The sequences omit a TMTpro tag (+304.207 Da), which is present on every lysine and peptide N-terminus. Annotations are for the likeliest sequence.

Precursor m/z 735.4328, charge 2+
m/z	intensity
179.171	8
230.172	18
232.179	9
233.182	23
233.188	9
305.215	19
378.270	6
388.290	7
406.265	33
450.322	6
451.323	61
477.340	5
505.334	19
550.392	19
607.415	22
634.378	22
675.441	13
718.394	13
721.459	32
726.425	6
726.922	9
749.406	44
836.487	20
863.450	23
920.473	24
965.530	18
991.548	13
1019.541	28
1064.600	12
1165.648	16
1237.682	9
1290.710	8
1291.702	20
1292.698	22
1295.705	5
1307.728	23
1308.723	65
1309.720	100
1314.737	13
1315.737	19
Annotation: cleaved tag 305.215, a1 378.270, b1 406.265, y1 451.323, a2 477.340, b2 505.334, y2 550.392, y3 607.415, b3 634.378, y4 721.459, precursor-H2O(2+) 726.425, precursor-NH3(2+) 726.922, b4 749.406, y5 836.487, b5 863.450, b6 920.473, y6 965.530, a7 991.548, b7 1019.541, y7 1064.600
Ranked matches:
#1 TVEDNGVK, 99%
Modified residues: only the fixed ones
Theoretical neutral mass: 1468.8383 Da
Intensity explained: 52%
Bonds covered: 7 of 7
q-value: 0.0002
Precursor neutral mass: 1468.851 Da

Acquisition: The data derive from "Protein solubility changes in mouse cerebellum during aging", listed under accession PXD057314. The sample analysed here came from Mus musculus. The study examines how protein solubility in mouse cerebellum changes with age, profiling soluble and insoluble (insolubilome) tissue fractions. Samples were pooled in one 18-plex TMT set, and each run is one basic pH reverse phase fraction of that pooled mix. Recorded for this sample: run type: fraction series; material: cerebellum; fraction: 54. The peptides come from proteins digested with trypsin. The mass spectrometer used was Orbitrap Exploris 480, with HCD as the fragmentation method.